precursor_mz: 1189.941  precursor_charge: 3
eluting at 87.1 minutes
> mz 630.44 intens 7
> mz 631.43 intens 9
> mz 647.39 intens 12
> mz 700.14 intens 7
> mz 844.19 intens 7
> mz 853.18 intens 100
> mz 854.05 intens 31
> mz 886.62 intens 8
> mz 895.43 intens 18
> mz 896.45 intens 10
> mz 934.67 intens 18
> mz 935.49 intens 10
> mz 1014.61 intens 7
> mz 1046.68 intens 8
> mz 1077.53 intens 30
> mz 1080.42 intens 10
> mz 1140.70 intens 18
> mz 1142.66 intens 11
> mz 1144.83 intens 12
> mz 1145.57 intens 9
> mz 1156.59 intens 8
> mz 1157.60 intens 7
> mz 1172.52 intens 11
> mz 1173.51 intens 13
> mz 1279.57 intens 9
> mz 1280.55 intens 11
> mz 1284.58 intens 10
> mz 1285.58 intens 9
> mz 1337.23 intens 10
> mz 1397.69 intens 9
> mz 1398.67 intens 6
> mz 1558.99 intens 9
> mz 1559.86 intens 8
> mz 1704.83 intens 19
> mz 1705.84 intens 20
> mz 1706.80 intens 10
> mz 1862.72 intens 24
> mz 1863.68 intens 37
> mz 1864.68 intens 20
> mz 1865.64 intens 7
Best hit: [+304.2071]-YLAGADPSTVEMC[+57.0215]YPPIIQSGGN[+0.9840]YNLK[+304.2071]
Reliability: less likely
Other candidates: [+304.2071]-YLAGADPSTVEMC[+57.0215]YPPIIQSGGNYN[+0.9840]LK[+304.2071] [less likely]; [+304.2071]-YLAGADPSTVEMC[+57.0215]YPPIIQSGGNYNLK[+304.2071] picked at isotope +1 [less likely]; [+304.2071]-YLAGADPSTVEMC[+57.0215]YPPIIQ[+0.9840]SGGNYNLK[+304.2071] [less likely]
Peaks accounted for under the best match: 700.14 is y10++; 853.18 is y13++; 934.67 is y14++; 1080.42 is y16++; 1144.83 is y17++; 1337.23 is y21++; 895.43 is b6; 1279.57 is b10; 1862.72 is b14; 1558.99 is b26++; 844.19 is y13-H2O++; 896.45 is b6 isotope

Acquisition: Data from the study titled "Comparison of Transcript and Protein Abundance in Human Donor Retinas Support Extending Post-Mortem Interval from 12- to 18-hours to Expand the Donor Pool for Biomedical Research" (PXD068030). The sample was obtained from Homo sapiens. Sample conditions: material: retina (macular punch inferior to fovea); mixed in multiplex: post-mortem interval 12 h and 18 h, 7 donors; fraction: high pH fraction 31% acetonitrile. enzyme=trypsin. Measured on Orbitrap Eclipse (CID). Fragment tolerance: 0.5 m/z.